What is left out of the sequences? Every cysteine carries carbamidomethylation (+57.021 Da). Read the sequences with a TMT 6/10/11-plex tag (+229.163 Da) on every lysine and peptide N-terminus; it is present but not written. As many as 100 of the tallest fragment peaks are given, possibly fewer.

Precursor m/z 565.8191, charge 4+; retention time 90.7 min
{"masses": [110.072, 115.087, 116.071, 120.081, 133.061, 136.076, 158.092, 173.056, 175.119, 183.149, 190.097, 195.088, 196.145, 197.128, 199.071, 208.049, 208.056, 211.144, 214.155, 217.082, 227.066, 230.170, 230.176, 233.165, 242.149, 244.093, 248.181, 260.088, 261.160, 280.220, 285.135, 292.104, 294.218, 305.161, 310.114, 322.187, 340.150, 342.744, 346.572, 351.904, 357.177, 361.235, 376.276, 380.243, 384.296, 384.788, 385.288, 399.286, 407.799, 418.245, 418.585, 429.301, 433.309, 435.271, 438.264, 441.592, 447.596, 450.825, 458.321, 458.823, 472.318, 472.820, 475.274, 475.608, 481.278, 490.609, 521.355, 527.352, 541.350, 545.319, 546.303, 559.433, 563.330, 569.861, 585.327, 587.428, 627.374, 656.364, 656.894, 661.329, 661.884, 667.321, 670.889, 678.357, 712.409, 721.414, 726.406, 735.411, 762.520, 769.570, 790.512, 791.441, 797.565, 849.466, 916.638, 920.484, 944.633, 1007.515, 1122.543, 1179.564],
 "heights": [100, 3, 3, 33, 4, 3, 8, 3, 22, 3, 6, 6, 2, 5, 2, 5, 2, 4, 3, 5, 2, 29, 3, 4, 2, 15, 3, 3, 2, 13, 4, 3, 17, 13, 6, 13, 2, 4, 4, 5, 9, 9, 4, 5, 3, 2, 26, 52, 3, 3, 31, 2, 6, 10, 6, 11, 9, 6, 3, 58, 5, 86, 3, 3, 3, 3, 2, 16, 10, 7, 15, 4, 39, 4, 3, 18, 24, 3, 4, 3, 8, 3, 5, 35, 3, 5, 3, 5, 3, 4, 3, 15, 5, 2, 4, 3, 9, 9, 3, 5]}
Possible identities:
- KPLFHGDSEIDQLFR (prob. 99%)
Modifications: only the fixed ones | Formula: C98[13C]8H164N24[15N]2O28 | Theoretical neutral mass: 2259.2417 Da | Intensity explained: 75% | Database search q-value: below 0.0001 | Source protein: Cyclin-dependent kinase 1 (CDK1, P06493) | Measured neutral mass: 2259.247 Da | Order not shown by the fragments: none
Peaks accounted for:
imm. H 110.072
b4(2+) 472.820
b3(2+) 399.286
y4 563.330
y5 678.357
imm. F 120.081
b7(3+) 418.585
whole tag 230.170
b7(2+) 627.374
y1 175.119
b1 587.428
b1(2+) 294.218
internal DQ 244.093
y6 791.441
y4-NH3 546.303
y2 322.187
y2-NH3 305.161
y3 435.271
b5(2+) 541.350
y8 1007.515
b5(3+) 361.235
b4 944.633
internal IDQ 357.177
b8(3+) 447.596
b8-H2O(2+) 661.884
y1-NH3 158.092
y4-H2O 545.319
internal HGD 310.114
internal HG 195.088
b9(2+) 735.411
b6(3+) 380.243
internal SE 217.082
b3 797.565
b8(2+) 670.889
y10 1179.564
a3 769.570
a4 916.638
b2(2+) 342.744
internal LF-CO 233.165
a1 559.433
internal PL 211.144
internal FH 285.135
b6(2+) 569.861
b9-H2O(2+) 726.406
internal PLFHGD 667.321
y7 920.484
y3-NH3 418.245
internal PL-CO 183.149
b9(3+) 490.609
y9 1122.543
y5-NH3 661.329
internal GDS 260.088
internal GD 173.056
internal QL-CO 214.155
b11(2+) 849.466
internal QL 242.149
internal SE-H2O 199.071
internal LF 261.160

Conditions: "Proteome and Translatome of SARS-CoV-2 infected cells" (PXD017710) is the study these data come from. Sampled organism(s): Homo sapiens. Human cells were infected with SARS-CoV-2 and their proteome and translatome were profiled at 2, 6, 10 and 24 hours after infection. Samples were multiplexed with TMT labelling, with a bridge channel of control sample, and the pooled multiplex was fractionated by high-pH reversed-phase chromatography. The protease used was trypsin. Note that the data were acquired on Q Exactive HF with HCD fragmentation.